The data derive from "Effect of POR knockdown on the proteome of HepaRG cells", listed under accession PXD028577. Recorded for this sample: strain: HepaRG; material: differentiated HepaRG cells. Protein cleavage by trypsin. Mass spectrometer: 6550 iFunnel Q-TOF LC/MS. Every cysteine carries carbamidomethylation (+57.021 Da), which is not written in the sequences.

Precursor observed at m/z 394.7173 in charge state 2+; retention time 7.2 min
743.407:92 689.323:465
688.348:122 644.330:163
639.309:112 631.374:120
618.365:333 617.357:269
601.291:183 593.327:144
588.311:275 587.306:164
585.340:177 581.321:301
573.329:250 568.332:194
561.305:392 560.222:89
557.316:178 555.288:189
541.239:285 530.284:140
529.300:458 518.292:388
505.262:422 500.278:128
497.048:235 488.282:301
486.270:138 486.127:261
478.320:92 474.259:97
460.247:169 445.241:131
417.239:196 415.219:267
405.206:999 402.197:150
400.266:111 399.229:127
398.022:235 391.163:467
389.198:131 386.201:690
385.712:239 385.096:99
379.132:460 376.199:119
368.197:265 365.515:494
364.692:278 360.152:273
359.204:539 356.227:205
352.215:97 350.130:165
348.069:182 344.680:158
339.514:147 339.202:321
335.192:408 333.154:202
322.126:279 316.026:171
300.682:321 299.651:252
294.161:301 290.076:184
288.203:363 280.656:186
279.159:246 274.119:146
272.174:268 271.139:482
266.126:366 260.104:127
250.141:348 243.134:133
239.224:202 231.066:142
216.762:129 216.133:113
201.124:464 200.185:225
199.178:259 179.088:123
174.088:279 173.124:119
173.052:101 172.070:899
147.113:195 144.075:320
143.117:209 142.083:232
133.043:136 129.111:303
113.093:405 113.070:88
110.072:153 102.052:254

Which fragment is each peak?
147.11,y1
405.21,y4
518.29,y5
617.36,y6
172.07,b2
271.14,b3
555.29,b6
216.13,y2-H2O
500.28,y5-H2O
144.08,a2
385.71,p-H2O++
386.20,p-NH3++

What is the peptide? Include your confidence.
GNVLGNSK 99%

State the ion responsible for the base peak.
For m/z 405.206, the assignment is y4: the last 4 residues (GNSK), charge 1+.